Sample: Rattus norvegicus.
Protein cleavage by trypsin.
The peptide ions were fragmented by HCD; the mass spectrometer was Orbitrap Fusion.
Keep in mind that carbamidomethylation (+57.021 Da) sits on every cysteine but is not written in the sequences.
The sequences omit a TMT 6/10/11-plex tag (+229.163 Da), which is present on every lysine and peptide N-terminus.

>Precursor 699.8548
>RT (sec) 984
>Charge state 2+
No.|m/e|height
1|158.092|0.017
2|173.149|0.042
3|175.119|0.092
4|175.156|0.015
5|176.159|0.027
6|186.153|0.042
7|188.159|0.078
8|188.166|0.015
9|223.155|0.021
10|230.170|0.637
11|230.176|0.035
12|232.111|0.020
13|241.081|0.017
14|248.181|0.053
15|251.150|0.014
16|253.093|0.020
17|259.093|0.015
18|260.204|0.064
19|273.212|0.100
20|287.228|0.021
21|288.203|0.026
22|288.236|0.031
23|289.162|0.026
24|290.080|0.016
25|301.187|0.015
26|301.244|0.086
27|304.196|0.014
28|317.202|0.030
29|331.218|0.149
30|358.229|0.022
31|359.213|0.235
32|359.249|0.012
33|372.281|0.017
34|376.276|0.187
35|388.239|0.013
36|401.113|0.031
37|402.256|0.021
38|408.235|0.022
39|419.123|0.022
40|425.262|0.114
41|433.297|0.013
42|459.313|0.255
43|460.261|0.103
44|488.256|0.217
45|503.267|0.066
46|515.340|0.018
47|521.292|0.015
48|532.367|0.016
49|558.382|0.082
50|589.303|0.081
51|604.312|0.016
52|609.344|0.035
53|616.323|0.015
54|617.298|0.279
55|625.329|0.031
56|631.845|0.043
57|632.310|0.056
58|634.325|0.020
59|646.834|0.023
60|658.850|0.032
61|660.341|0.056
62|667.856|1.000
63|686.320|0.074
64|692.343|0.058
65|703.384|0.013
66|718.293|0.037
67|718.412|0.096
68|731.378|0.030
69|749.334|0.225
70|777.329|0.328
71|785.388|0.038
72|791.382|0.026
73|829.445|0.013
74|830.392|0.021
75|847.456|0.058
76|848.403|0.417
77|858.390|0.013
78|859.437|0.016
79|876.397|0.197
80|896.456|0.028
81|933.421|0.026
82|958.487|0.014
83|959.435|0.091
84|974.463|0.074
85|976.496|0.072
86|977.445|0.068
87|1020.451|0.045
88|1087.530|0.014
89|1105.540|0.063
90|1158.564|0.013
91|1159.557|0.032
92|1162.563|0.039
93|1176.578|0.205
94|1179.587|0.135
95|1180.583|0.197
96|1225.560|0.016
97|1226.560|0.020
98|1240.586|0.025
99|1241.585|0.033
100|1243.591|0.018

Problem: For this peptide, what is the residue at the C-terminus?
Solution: Lysine, symbol K.

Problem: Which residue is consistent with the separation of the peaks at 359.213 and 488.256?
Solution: The peaks are 129.043 apart, matching glutamate (E) with residue mass 129.043.

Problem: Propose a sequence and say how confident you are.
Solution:
1) EEECVM(+15.99)K - almost certain

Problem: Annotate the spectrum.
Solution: 230.170 [whole tag], 331.218 [a1+], 359.213 [b1+], 359.249 [y1-NH3+], 376.276 [y1+], 401.113 [EEC-H2O internal], 419.123 [EEC internal], 459.313 [y2-CH4SO+], 460.261 [a2+], 488.256 [b2+], 558.382 [y3-CH4SO+], 589.303 [a3+], 617.298 [b3+], 667.856 [precursor-CH4SO++], 718.412 [y4-CH4SO+], 749.334 [a4+], 777.329 [b4+], 847.456 [y5-CH4SO+], 848.403 [a5+], 858.390 [b5-H2O+], 876.397 [b5+], 959.435 [b6-CH4SO+], 976.496 [y6-CH4SO+]

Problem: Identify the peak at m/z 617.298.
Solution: Ion b3+ is the peak at m/z 617.298: the first 3 residues (EEE), charge 1+.